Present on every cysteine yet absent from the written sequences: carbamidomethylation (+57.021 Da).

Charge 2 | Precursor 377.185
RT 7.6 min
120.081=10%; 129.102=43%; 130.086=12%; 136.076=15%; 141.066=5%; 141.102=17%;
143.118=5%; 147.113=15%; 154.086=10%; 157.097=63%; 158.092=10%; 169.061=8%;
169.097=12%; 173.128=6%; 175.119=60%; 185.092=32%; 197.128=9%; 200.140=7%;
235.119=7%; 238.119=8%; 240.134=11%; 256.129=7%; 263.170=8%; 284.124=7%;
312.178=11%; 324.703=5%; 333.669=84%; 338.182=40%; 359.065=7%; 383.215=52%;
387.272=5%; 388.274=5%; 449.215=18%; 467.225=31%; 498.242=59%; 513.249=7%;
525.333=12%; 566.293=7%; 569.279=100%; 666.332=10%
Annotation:
175.119	y_1
312.178	y_2
383.215	y_3
498.242	y_4
569.279	y_5
666.332	y_6
333.669	y_6^2
185.092	b_2
256.129	b_3
158.092	y_1-NH3
238.119	b_3-H2O
157.097	a_2
141.102	int PA-CO
169.097	int PA
284.124	int PAD
Leading candidate: SPADAHR (0.99)
Mods: none | Bonds covered: 6 of 6 | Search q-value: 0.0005 | From protein: NACHT, LRR and PYD domains-containing protein 2 (NLRP2, Q9NX02) | Position in protein: 739-745 | Organism: Homo sapiens | Neutral mass: 752.355 Da | Termini: one end was not made by the enzyme

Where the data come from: The sample was taken from Homo sapiens. Recorded for this sample: material: oocyte (single cell); time: germinal vesicle stage; treatment: none (immature). Digestion: trypsin. The fragmentation method was HCD, and the measurements were made on Q Exactive HF.